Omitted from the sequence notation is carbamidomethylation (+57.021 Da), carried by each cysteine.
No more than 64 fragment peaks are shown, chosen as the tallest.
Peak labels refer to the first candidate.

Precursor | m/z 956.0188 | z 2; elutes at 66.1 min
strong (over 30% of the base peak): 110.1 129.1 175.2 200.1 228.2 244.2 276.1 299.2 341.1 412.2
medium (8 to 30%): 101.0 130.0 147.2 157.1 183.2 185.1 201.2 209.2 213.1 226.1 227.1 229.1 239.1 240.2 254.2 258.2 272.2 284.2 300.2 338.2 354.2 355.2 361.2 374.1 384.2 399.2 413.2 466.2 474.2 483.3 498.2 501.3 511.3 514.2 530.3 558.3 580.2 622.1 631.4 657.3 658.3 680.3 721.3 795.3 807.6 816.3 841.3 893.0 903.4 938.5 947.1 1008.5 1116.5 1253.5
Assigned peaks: 110.1: immonium H | 129.1: y1-H2O | 147.2: y1 | 185.1: a2 | 213.1: b2 | 226.1: y2-H2O | 244.2: y2 | 341.1: b3 | 354.2: y3-H2O | 355.2: y3-NH3 | 384.2: a4 | 412.2: b4 | 413.2: b4 iso1 | 483.3: a5 | 501.3: y4 | 511.3: b5 | 658.3: b6 | 795.3: b7 | 816.3: y7 | 903.4: y8 | 947.1: precursor-H2O(2+) | 1008.5: b9 | 1116.5: y10 | 1253.5: y11
Best match: LVQAVFHNVSTTIEQPK [confident]
Modifications: none | Formula: C86H139N23O26 | Theoretical neutral mass: 1910.0262 Da | Bond coverage: 11 of 16 | Precursor neutral mass: 1910.023 Da

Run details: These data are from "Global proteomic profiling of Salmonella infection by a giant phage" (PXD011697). The sample comes from Salmonella phage SPN3US. Proteins were subjected to digestion with trypsin. The instrument in this experiment was Orbitrap Fusion Lumos. Fragments were measured at unit resolution, so match them within 0.5 m/z.